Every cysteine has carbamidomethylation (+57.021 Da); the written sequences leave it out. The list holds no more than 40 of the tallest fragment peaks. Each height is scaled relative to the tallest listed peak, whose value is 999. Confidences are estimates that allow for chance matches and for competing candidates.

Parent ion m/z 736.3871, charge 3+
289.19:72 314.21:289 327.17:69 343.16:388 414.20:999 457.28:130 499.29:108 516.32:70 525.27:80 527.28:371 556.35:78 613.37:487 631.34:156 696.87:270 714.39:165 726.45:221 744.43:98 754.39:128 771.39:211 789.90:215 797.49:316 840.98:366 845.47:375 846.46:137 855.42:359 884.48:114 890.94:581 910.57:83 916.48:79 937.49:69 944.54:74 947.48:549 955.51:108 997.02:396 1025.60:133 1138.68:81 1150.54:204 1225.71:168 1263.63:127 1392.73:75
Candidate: TLVLAMADPTDLVTLDQVAAK with a sodium ion in place of a proton (+21.982 Da) (unlocalised) - very likely, 90%
Protein: General secretory system II protein E, N-terminal domain protein (MXAN_1090, Q1DDC3)
Location: 102-122
Organism: Myxococcus xanthus
Measured neutral mass: 2206.139 Da
Peaks accounted for:
mz,ion
289.19,y3
314.21,b3
343.16,int DQV
414.20,int DQVA
499.29,y5-NH3
516.32,y5
631.34,y6
696.87,y13++
744.43,y7
754.39,y14++
789.90,y15++
845.47,y8
855.42,y16++
890.94,y17++
944.54,y9
947.48,y18++
997.02,y19++
1150.54,b11
1263.63,b12
1392.73,y13

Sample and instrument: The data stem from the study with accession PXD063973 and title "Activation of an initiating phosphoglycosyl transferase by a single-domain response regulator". The sample was prepared from Myxococcus xanthus DK 1622. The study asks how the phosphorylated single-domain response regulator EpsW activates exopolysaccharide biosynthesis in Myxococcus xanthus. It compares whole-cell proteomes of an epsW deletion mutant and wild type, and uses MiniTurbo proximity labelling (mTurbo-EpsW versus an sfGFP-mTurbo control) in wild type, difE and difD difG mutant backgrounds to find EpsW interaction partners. Conditions of this sample: strain: DK1622 background; material: cells. Protein digestion was performed with trypsin. Fragment spectra were generated by HCD and measured on Orbitrap Exploris 480.